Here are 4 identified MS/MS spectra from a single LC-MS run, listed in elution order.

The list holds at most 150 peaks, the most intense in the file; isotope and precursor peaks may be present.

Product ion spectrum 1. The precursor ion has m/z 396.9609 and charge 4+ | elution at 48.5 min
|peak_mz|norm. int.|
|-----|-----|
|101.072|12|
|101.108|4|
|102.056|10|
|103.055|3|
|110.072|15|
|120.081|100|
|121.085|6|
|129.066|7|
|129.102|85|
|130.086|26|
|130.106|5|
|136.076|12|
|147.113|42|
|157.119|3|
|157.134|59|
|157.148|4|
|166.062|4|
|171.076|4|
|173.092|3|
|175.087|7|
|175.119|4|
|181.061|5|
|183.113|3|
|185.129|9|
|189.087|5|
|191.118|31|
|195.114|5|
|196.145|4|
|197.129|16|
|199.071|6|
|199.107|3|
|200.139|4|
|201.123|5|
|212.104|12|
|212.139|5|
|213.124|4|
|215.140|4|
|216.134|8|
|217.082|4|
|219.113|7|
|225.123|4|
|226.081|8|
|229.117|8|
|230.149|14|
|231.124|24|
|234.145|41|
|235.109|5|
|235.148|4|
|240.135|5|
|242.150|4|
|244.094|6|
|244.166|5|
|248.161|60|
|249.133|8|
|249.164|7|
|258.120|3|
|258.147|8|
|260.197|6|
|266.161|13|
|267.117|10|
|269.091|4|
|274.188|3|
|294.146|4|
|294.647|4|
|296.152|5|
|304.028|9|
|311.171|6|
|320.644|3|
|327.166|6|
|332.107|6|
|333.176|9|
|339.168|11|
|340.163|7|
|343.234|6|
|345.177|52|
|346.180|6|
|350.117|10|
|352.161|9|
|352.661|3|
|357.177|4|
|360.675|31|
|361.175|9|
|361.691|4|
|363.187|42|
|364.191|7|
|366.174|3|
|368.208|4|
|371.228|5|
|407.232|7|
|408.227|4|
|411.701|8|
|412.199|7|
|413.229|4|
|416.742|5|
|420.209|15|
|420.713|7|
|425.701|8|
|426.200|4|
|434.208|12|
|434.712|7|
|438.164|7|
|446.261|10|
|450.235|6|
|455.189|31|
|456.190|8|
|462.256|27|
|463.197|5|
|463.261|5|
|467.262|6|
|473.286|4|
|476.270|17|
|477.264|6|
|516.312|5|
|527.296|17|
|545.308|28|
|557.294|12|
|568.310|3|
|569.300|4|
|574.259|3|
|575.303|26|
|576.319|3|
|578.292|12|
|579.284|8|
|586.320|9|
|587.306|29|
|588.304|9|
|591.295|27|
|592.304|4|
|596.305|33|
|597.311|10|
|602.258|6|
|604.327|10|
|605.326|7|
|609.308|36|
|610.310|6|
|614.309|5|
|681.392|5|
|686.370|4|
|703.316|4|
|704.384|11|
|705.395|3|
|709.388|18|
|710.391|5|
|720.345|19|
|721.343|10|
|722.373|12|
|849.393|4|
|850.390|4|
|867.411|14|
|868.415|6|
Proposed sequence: KHPNQDFIQIDTK via the M+1 peak
Posterior probability: 99%
Matched intensity: 45%
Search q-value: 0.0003
Protein: ATP-dependent Clp protease ATP-binding subunit ClpX (clpX, A0AAI8ML48)
What each peak is: 101.072: Imm-Q, 101.108: a1, 110.072: Imm-H, 120.081: Imm-F, 121.085: Imm-F isotope, 129.102: y1-18, 130.086: y1-17, 130.106: y1-18 isotope, 147.113: y1, 173.092: y3-18(2+), 230.149: y2-18, 248.161: y2, 249.133: b2-17, 249.164: y2 isotope, 266.161: b2, 340.163: internal-PNQ, 345.177: y3-18, 346.180: y3-18 isotope, 352.161: b6-17(2+), 352.661: b6-17(2+) isotope, 357.177: internal-QID, 360.675: b6(2+), 361.175: b6(2+) isotope, 363.187: y3, 364.191: y3 isotope, 434.208: b7(2+), 434.712: b7(2+) isotope, 455.189: internal-PNQD, 456.190: internal-PNQD isotope, 476.270: y4, 586.320: y5-18, 587.306: b5-18, 588.304: b5-18 isotope, 602.258: internal-PNQDF, 604.327: y5, 605.326: y5 isotope, 703.316: b6-17, 720.345: b6, 721.343: b6 isotope, 849.393: b7-18, 850.390: b7-17, 867.411: b7, 868.415: b7 isotope

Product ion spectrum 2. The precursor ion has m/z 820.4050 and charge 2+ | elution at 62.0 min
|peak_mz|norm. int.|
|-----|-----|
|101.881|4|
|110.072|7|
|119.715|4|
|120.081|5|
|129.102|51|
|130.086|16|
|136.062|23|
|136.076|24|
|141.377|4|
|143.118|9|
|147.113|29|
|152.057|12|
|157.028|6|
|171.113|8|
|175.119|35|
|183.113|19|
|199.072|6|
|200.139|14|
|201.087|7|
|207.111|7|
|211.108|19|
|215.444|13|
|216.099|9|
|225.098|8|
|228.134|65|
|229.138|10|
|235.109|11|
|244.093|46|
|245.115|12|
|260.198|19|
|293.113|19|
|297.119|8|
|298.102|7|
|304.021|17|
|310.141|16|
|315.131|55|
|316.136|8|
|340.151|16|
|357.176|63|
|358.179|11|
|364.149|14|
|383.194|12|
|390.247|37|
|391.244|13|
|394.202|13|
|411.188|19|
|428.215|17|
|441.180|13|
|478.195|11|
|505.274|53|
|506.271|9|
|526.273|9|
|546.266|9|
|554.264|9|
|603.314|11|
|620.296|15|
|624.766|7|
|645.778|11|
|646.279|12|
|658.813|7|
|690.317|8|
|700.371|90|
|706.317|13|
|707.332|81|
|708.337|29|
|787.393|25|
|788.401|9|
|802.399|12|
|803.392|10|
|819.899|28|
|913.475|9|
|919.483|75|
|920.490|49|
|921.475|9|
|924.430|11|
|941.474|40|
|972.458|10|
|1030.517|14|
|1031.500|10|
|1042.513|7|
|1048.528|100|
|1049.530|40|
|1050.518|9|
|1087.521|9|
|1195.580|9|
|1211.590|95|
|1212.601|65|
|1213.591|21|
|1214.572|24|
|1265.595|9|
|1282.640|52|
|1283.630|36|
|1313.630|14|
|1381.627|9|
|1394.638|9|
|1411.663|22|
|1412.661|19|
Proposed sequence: INEAYEVLSDDSKR via the M+1 peak
Posterior probability: 99%
Matched intensity: 62%
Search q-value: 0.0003
What each peak is: 136.076: Imm-Y, 175.119: y1, 200.139: a2, 201.087: internal-EA, 207.111: internal-AY-28, 211.108: b2-17, 216.099: internal-NE-28, 228.134: b2, 229.138: b2 isotope, 235.109: internal-AY, 244.093: internal-NE, 293.113: internal-YE, 297.119: internal-NEA-18, 315.131: internal-NEA, 316.136: internal-NEA isotope, 340.151: b3-17, 357.176: b3, 358.179: b3 isotope, 364.149: internal-EAY, 390.247: y3, 411.188: b4-17, 428.215: b4, 478.195: internal-NEAY, 505.274: y4, 620.296: y5, 707.332: y6, 708.337: y6 isotope, 802.399: y7-18, 803.392: y7-17, 819.899: precursor(2+), 919.483: y8, 920.490: y8 isotope, 1030.517: y9-18, 1031.500: y9-17, 1048.528: y9, 1049.530: y9 isotope, 1211.590: y10, 1212.601: y10 isotope, 1265.595: y11-17, 1282.640: y11, 1394.638: y12-17, 1411.663: y12, 1412.661: y12 isotope

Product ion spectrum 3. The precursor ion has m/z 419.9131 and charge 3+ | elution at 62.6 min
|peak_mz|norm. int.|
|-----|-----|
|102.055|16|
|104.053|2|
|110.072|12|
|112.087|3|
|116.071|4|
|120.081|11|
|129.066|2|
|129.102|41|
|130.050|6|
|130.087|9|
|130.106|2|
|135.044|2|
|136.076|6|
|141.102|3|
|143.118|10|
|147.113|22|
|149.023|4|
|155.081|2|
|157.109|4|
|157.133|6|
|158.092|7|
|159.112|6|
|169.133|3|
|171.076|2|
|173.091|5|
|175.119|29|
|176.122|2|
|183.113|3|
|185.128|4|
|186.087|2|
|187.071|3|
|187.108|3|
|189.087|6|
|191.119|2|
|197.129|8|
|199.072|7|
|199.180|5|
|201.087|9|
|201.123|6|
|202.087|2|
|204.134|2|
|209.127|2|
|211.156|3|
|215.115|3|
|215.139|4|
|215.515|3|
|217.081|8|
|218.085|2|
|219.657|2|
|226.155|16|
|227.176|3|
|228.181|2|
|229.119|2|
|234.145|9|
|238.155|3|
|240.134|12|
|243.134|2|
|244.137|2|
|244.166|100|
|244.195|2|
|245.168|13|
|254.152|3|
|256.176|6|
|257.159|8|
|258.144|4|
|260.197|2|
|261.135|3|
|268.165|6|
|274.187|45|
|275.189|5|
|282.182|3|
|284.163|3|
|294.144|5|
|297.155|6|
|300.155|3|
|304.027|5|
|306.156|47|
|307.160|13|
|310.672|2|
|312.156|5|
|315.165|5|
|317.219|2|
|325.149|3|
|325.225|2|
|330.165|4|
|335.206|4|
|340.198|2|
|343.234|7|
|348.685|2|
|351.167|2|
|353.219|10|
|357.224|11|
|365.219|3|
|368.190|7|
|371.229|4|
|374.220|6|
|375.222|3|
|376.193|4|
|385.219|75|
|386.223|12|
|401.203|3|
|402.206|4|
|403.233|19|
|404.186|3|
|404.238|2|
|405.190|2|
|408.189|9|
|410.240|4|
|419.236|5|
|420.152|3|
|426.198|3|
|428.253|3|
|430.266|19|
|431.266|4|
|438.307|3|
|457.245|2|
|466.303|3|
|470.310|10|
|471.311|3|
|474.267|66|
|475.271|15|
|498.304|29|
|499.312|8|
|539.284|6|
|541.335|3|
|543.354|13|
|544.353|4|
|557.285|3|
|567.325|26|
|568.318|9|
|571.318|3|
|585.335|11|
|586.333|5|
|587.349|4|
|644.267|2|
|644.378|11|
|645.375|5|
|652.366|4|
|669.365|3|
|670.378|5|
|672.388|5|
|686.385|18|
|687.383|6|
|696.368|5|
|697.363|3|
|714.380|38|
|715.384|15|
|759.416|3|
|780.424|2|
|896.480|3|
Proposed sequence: EKIIEGIAEVR via the M+1 peak
Posterior probability: 99%
Matched intensity: 31%
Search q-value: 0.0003
Protein: DNA gyrase subunit A (gyrA, A0ABN0BA72)
What each peak is: 102.055: a1, 112.087: Imm-R-17, 157.109: y1-18, 158.092: y1-17, 175.119: y1, 176.122: y1 isotope, 234.145: b4-17(2+), 240.134: b2-18, 256.176: y2-18, 257.159: y2-17, 258.144: b2, 274.187: y2, 275.189: y2 isotope, 300.155: internal-IEG, 343.234: a3, 353.219: b3-18, 371.229: b3, 385.219: y3-18, 386.223: y3-18 isotope, 403.233: y3, 404.238: y3 isotope, 457.245: y4-17, 466.303: b4-18, 474.267: y4, 475.271: y4 isotope, 587.349: y5, 644.378: y6, 652.366: b6-18, 670.378: b6

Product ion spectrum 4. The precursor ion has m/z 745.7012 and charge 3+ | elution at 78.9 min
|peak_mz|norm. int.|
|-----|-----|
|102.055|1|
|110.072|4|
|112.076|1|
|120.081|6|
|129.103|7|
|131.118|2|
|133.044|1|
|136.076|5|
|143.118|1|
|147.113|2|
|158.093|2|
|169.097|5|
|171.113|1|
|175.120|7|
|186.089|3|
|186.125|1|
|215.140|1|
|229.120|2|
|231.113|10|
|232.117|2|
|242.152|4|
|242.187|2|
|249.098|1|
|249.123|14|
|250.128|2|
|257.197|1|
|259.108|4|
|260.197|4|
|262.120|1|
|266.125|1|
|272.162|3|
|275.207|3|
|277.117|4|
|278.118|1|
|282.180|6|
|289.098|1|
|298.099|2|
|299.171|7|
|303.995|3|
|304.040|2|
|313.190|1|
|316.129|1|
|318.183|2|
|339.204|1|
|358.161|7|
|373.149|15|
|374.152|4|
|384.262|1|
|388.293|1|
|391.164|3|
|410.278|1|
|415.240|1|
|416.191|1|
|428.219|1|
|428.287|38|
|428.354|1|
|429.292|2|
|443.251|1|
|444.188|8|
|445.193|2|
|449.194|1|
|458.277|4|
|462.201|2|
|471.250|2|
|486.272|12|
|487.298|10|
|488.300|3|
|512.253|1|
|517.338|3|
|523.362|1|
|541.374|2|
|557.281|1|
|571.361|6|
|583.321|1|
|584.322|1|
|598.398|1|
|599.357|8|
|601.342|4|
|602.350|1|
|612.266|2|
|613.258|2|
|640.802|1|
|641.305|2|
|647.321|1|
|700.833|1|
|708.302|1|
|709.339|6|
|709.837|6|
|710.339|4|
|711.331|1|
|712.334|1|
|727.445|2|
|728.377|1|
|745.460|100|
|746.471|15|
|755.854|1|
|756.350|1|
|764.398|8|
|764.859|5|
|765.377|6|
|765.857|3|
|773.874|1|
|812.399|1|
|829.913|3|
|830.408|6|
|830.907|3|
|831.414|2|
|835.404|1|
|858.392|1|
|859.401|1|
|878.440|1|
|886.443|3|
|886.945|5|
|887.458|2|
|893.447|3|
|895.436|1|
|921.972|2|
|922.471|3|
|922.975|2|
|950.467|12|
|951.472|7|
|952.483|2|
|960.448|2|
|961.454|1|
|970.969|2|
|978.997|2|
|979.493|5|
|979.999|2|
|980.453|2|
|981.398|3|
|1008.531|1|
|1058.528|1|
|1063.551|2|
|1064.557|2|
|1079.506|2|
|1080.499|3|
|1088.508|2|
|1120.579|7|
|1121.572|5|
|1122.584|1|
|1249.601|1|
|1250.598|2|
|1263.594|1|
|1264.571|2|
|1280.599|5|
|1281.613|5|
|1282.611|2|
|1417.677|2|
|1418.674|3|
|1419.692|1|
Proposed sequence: EFNALLQHC[Carbamidomethyl]GLGEYNPSKR via the M+2 peak
Posterior probability: 99%
Matched intensity: 40%
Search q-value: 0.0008
Protein: ADP-dependent (S)-NAD(P)H-hydrate dehydratase (nnrD, A0AAI8MN23)
What each peak is: 102.055: a1, 110.072: Imm-H, 120.081: Imm-F, 133.044: Imm-C(cam), 136.076: Imm-Y, 158.093: y1-17, 175.120: y1, 249.123: a2, 250.128: a2 isotope, 259.108: b2-18, 277.117: b2, 278.118: b2 isotope, 299.171: internal-NAL, 313.190: internal-PSK, 373.149: b3-18, 374.152: b3-18 isotope, 391.164: b3, 444.188: b4-18, 445.193: b4-18 isotope, 462.201: b4, 487.298: y4, 488.300: y4 isotope, 557.281: b5-18, 583.321: y5-18, 584.322: y5-18 isotope, 601.342: y5, 602.350: y5 isotope, 640.802: y11(2+), 641.305: y11(2+) isotope, 700.833: y12-17(2+), 709.339: y12(2+), 709.837: y12(2+) isotope, 710.339: y12(2+) 2nd isotope, 764.398: y6, 764.859: y13-17(2+), 829.913: y14(2+), 830.408: y14(2+) isotope, 830.907: y14(2+) 2nd isotope, 831.414: y14(2+) 3rd isotope, 886.443: y15(2+), 886.945: y15(2+) isotope, 893.447: y7, 921.972: y16(2+), 922.471: y16(2+) isotope, 922.975: y16(2+) 2nd isotope, 950.467: y8, 951.472: y8 isotope, 952.483: y8 2nd isotope, 978.997: y17(2+), 979.493: y17(2+) isotope, 979.999: y17(2+) 2nd isotope, 1063.551: y9, 1064.557: y9 isotope, 1120.579: y10, 1263.594: y11-17, 1280.599: y11, 1281.613: y11 isotope, 1282.611: y11 2nd isotope, 1417.677: y12, 1418.674: y12 isotope

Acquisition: Organism of origin: Helicobacter cinaedi CCUG 18818 = ATCC BAA-847. The sample: strain: ATCC BAA-847. Enzymatic digestion was performed using trypsin. The spectra were recorded on Q Exactive HF.